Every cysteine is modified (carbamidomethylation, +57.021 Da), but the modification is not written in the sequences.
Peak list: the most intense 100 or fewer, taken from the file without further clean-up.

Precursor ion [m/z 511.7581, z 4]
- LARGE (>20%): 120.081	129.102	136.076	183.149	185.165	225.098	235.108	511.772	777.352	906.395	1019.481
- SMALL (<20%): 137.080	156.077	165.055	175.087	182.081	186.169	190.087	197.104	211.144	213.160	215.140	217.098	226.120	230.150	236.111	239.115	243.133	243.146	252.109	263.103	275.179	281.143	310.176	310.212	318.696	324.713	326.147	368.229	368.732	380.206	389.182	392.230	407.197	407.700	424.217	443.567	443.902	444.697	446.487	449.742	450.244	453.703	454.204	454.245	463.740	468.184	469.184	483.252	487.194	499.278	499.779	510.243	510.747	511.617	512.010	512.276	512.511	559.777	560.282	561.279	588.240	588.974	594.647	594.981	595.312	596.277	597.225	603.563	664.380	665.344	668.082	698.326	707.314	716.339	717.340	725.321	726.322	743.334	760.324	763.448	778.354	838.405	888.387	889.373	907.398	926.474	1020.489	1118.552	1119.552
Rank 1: DFSHTKPIVIESEHNKY (99%)
Modifications: none; Calculated monoisotopic mass: 2043.0062 Da; Share of listed intensity explained: 68%; Bond coverage: 13 of 16; Protein match: GATOR complex protein NPRL3 (LOC113496034, A0A7E5VRX3); Residues the ladder does not order: D1-F2, S3-H4, S12-E13
Matched peaks: [(182.081, "y1"), (310.176, "y2"), (424.217, "y3"), (561.279, "y4"), (281.143, "y4 2+"), (777.352, "y6"), (389.182, "y6 2+"), (906.395, "y7"), (453.703, "y7 2+"), (1019.481, "y8"), (1118.552, "y9"), (559.777, "y9 2+"), (443.567, "y11 3+"), (594.647, "y15 3+"), (263.103, "b2"), (487.194, "b4"), (588.240, "b5"), (716.339, "b6"), (407.197, "b7 2+"), (926.474, "b8"), (463.740, "b8 2+"), (760.324, "y6-NH3"), (888.387, "y7-H2O"), (889.373, "y7-NH3"), (444.697, "y7-H2O 2+"), (698.326, "b6-H2O"), (235.108, "a2"), (183.149, "int PI-CO"), (185.165, "int IV-CO"), (197.104, "int SH-CO"), (211.144, "int PI"), (213.160, "int IV"), (215.140, "int IE-CO"), (225.098, "int SH"), (230.150, "int TK"), (239.115, "int HT"), (243.133, "int IE"), (243.146, "int NK"), (252.109, "int HN"), (310.212, "int PIV"), (326.147, "int SHT"), (380.206, "int HNK"), (468.184, "int SEHN"), (120.081, "imm F"), (136.076, "imm Y"), (137.080, "imm Y iso1"), (186.169, "int IV-CO iso1"), (236.111, "a2 iso1"), (407.700, "b7 2+ iso1"), (443.902, "y11 3+ iso1"), (454.204, "y7 2+ iso1"), (560.282, "y9 2+ iso1"), (594.981, "y15 3+ iso1"), (595.312, "y15 3+ iso2"), (717.340, "b6 iso1"), (778.354, "y6 iso1"), (907.398, "y7 iso1"), (1020.489, "y8 iso1"), (1119.552, "y9 iso1")]

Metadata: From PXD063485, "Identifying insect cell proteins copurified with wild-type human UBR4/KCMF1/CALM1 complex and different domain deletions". Organism: Trichoplusia ni. Experimental condition: strain: High Five cells; material: purified recombinant human UBR4/KCMF1/CALM1 complex with copurified insect proteins; extract: HisTrap affinity and size-exclusion purification. Protease for the digest: Asp-N. Instrument: Orbitrap Exploris 480; fragmentation: HCD.